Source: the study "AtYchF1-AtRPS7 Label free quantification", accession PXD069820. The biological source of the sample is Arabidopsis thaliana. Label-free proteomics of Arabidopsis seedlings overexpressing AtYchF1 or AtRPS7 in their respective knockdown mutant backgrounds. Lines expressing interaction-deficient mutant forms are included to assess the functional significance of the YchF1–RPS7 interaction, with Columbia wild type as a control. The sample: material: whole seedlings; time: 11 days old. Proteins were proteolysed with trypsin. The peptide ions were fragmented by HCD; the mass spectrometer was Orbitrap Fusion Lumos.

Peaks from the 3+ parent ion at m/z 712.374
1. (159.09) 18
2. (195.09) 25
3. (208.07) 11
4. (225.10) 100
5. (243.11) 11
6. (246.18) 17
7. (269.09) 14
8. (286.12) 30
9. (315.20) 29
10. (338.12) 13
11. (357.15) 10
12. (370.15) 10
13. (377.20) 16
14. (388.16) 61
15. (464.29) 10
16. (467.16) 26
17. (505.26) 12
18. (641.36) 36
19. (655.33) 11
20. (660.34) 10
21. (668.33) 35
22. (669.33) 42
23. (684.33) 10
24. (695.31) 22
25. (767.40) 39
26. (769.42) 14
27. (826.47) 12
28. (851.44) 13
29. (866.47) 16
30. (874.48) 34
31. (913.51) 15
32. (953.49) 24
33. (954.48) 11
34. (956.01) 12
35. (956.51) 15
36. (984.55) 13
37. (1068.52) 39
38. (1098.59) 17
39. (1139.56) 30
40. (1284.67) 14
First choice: SHYPLGPVWNASGKPASAPAK
Certainty: 99%
Explained intensity: 49%
Bond coverage: 12 of 20
Assigned peaks: y3+ (315.20); y7+ (641.36); y9+ (826.47); y10+ (913.51); y11+ (984.55); y12+ (1098.59); y13+ (1284.67); y16++ (769.42); y18++ (874.48); y19++ (956.01); b2+ (225.10); b3+ (388.16); b4++ (243.11); b6+ (655.33); b8+ (851.44); b3-H2O+ (370.15); internal-PLGPV (464.29); imm(W) (159.09); y19++ iso1 (956.51)